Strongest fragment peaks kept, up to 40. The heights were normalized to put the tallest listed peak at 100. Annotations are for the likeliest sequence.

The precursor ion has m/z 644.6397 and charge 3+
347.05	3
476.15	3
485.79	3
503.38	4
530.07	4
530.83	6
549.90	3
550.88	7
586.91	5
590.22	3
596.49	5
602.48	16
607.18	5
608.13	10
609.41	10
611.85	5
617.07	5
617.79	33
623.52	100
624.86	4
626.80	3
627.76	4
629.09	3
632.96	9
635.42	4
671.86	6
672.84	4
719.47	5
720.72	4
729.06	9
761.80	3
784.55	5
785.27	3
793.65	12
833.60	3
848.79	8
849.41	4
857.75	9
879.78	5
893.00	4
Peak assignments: 347.05 -> b3; 476.15 -> b4; 485.79 -> y8 2+; 503.38 -> y4; 590.22 -> b5; 623.52 -> y10 2+; 671.86 -> y11 2+; 719.47 -> y6; 729.06 -> y12 2+; 793.65 -> y13 2+; 848.79 -> y14-H2O 2+ or y14-NH3 2+; 857.75 -> y14 2+; 893.00 -> y15 2+
Hits:
1. M[+15.9949]AQENPKM[+15.9949]HNSEISKR | very high, 98%
PTMs: oxidation on M1 and oxidation on M8 | Calculated mass: 1930.8989 Da | Share of listed intensity explained: 49% | Bond coverage: 9 of 15 | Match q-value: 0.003 | Order taken from the database: K7-M8, H9-N10, S11-E12, I13-R16

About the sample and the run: The sample was taken from Mus musculus. Proteins were proteolysed with trypsin. Instrument for these spectra: LTQ Orbitrap Velos Pro. Expect fragment mass errors of up to 0.5 m/z.